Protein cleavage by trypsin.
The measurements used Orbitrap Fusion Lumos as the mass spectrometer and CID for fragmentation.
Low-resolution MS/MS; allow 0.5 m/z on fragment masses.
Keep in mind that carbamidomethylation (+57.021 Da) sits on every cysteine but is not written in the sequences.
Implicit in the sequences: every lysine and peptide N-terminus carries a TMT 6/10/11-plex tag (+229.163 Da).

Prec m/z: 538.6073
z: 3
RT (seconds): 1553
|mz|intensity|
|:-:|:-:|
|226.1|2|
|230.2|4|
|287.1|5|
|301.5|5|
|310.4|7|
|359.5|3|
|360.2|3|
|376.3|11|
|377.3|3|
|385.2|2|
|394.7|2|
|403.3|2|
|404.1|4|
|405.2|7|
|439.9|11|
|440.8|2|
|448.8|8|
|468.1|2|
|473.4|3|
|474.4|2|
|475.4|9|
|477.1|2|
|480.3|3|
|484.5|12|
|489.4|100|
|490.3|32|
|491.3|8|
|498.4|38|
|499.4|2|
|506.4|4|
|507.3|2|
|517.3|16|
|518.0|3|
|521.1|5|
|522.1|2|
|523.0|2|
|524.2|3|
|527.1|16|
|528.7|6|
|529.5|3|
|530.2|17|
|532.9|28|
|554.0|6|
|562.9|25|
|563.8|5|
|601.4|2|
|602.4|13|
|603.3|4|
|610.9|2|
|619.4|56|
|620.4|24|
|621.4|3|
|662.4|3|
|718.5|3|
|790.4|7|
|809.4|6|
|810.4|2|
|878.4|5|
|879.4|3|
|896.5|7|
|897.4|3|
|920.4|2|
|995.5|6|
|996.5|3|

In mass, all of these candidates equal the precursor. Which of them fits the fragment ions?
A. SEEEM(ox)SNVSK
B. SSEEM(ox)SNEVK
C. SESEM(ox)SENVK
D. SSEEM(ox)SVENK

SSEEM(ox)SVENK, listed as D.

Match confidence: very strong
Peaks accounted for: {"489.4": "b7-H2O(2+)", "619.4": "y3", "498.4": "b7(2+)", "490.3": "y2", "562.9": "b8(2+)", "620.4": "y3 M+1", "602.4": "y3-NH3", "376.3": "y1", "439.9": "b6-H2O(2+)", "491.3": "y2 M+1", "448.8": "b6(2+)", "405.2": "b5(2+)", "896.5": "b6", "809.4": "b5", "995.5": "b7", "878.4": "b6-H2O", "603.3": "y3-NH3 M+1", "897.4": "b6 M+1", "879.4": "b6-H2O M+1", "718.5": "y4", "662.4": "b4", "996.5": "b7 M+1", "377.3": "y1 M+1", "601.4": "y3-H2O", "810.4": "b5 M+1"}